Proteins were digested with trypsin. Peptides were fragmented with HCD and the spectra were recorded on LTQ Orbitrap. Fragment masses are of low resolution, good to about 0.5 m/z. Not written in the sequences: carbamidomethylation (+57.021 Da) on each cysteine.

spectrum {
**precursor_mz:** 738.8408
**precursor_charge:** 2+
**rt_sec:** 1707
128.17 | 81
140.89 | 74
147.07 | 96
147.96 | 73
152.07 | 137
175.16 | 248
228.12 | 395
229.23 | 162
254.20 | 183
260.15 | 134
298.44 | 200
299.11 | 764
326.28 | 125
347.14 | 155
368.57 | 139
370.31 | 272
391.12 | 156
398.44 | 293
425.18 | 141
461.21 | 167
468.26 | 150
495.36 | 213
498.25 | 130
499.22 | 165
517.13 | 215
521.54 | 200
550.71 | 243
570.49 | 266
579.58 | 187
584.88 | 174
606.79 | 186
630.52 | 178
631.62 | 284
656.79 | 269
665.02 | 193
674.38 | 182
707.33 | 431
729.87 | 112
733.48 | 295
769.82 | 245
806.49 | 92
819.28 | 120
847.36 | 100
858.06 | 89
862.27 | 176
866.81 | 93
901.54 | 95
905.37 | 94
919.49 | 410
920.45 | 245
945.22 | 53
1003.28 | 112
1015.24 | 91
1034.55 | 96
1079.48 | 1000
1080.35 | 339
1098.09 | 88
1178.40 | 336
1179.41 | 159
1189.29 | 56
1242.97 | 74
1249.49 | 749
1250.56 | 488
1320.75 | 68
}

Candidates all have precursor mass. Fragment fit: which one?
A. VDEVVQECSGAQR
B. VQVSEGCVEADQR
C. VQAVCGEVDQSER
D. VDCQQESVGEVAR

C fits best. The b and y ions that match come to 4 for A, 3 for B, 11 for C and 5 for D.

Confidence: 99%
Peak assignments: 175.16 y1; 228.12 b2; 299.11 b3; 370.31 a4; 391.12 y3; 398.44 b4; 729.87 parent-H2O++; 733.48 y6; 862.27 y7; 919.49 y8; 920.45 y8 M+1; 1079.48 y9; 1080.35 y9 M+1; 1178.40 y10; 1179.41 y10 M+1; 1249.49 y11; 1250.56 y11 M+1